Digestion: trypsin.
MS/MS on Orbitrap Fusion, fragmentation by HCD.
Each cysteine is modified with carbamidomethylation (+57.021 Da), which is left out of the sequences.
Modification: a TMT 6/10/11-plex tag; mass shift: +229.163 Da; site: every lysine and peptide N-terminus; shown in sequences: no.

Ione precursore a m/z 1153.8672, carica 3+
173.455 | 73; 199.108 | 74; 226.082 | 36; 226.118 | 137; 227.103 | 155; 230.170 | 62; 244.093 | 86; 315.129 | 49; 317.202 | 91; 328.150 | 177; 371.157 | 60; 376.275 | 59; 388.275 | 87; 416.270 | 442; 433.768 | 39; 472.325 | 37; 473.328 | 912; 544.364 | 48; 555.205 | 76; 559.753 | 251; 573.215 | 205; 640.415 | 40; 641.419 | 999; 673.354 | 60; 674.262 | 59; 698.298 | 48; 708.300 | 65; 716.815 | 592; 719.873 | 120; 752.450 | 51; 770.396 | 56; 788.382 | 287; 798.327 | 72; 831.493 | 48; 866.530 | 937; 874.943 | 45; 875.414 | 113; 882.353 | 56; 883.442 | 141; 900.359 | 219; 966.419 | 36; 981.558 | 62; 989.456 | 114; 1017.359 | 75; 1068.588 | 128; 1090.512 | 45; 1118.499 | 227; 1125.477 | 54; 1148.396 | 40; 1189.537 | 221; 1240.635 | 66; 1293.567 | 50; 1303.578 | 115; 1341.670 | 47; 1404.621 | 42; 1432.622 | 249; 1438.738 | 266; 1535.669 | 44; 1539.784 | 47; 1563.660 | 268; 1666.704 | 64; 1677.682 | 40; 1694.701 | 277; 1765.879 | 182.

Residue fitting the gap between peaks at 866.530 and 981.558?
The residue mass of aspartate (D) is 115.027, which matches the gap of 115.028.

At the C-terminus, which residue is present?
Lysine (K).

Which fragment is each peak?
y1: 376.275
y2: 473.328
y3: 544.364
y4: 641.419
y6: 866.530
y6(2+): 433.768
y7: 981.558
y8: 1068.588
y10: 1240.635
y12: 1438.738
y12(2+): 719.873
y13: 1539.784
y13(2+): 770.396
y15: 1765.879
y15(2+): 883.442
b1: 317.202
b2: 416.270
b4: 673.354
b5: 788.382
b6: 875.414
b7: 989.456
b8: 1118.499
b9: 1189.537
b10: 1303.578
b11: 1432.622
b12: 1563.660
b13: 1694.701
y5-17: 752.450
b13-17: 1677.682
a2: 388.275
a11: 1404.621
a12: 1535.669
a13: 1666.704
int TP: 199.108
int NE-18: 226.082
int PQ: 226.118
int PE: 227.103
int NE: 244.093
int NEA: 315.129
int PET: 328.150
int PTGD: 371.157
int PTGDSD: 573.215
cleaved tag: 230.170

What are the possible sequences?
SVPCDSNEANEMMPETPTGDSDPQPAPK
Estimated confidence: firm